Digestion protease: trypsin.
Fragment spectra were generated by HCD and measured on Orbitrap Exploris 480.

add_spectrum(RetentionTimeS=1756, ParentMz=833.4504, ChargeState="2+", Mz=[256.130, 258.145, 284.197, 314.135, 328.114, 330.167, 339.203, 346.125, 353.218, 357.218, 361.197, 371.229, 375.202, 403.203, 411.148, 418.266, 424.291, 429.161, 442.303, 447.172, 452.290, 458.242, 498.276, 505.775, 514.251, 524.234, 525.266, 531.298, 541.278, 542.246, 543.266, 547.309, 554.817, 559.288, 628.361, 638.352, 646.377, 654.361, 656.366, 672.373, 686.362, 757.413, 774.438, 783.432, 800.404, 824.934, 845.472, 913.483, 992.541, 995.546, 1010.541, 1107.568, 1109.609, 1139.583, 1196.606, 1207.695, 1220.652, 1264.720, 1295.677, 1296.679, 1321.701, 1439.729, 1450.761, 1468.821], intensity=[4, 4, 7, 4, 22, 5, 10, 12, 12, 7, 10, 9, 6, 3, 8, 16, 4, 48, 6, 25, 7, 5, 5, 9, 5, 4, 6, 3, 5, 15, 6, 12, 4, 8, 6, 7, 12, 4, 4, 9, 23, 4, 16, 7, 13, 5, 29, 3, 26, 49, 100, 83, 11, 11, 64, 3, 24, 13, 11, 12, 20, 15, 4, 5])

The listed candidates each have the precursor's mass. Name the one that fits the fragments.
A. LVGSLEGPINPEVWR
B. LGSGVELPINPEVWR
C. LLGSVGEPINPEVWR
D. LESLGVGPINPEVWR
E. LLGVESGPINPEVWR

C, that is, LLGSVGEPINPEVWR. The b and y ions that match come to 9 for A, 8 for B, 13 for C, 8 for D and 9 for E.

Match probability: 99%
Labelled peaks: internal LGS = 258.145, b3 = 284.197, b4-H2O = 353.218, y2 = 361.197, b4 = 371.229, b5-H2O = 452.290, y8^2 = 505.775, b7-H2O = 638.352, b7 = 656.366, y5 = 686.362, y6 = 800.404, precursor-NH3^2 = 824.934, y7 = 913.483, y8 = 1010.541, y9 = 1139.583, y10 = 1196.606, y11 = 1295.677, y11+i = 1296.679, y13 = 1439.729
Probably mixed in: DTETIDFAQVESLAK/2 at m/z 833.91, with b3 = 346.125, y4 = 418.266, b4 = 447.172, y5 = 547.309, y6 = 646.377, y7 = 774.438, y8 = 845.472, y9 = 992.541, y10 = 1107.568, y11 = 1220.652, y12 = 1321.701